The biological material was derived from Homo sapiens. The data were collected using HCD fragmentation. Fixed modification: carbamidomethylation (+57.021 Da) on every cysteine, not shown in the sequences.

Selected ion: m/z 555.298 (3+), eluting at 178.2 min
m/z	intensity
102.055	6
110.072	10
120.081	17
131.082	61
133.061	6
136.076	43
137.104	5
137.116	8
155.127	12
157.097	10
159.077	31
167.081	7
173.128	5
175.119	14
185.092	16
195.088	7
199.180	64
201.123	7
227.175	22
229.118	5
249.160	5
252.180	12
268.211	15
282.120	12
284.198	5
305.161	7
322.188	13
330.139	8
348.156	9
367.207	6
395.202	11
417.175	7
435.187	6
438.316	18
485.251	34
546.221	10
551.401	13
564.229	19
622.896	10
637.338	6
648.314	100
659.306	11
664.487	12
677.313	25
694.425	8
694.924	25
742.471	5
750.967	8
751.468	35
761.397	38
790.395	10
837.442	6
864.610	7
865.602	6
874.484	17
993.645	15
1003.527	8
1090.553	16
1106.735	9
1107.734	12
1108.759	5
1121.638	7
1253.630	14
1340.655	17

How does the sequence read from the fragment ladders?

The precursor at m/z 555.298 with charge 3+ has a neutral mass of 1662.872 Da.

Take water plus a proton (19.018) as the start and read the y series from the C-terminus:
y1 175.119: +156.101 = R
y2 322.188: +147.069 = F
y3 485.251: +163.063 = Y
y4 648.314: +163.063 = Y
y5 761.397: +113.083 = L/I
y6 874.484: +113.087 = L/I
y7 1003.527: +129.043 = E
y8 1090.553: +87.026 = S
y9 1253.630: +163.077 = Y
y10 1340.655: +87.025 = S
Mass difference, last y ion to MH+: 323.22 = a gap (residues unknown)

b-ion ladder, read starting at the N-terminus, from a single proton (1.007):
b2 227.175: +226.168 = maybe L/I + L/I
b? 790.395: +563.220 = a gap (residues unknown)

Between the cleavages of b 227.175 and y 1340.655, by the precursor mass: 97.06 = P

From these steps alone: [226.168 Da]PSYSELLYYFR. L is written for L/I.

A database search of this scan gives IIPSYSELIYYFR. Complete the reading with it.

- II: calculated 226.168, observed 226.168
Its calculated mass is 1662.866 Da, and the precursor gives 1662.872.

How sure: 0.99
Fragment matches: {"102.055": "imm. E", "120.081": "imm. F", "136.076": "imm. Y", "157.097": "int(PS-CO)", "167.081": "int(PS-H2O)", "175.119": "y(1)", "185.092": "int(PS)", "199.180": "a(2)", "227.175": "b(2)", "305.161": "y(2)-NH3", "322.188": "y(2)", "348.156": "int(PSY)", "435.187": "int(PSYS)", "485.251": "y(3)", "564.229": "int(PSYSE)", "648.314": "y(4)", "677.313": "int(PSYSEL)", "761.397": "y(5)", "790.395": "b(7)", "874.484": "y(6)", "1003.527": "y(7)", "1090.553": "y(8)", "1253.630": "y(9)", "1340.655": "y(10)"}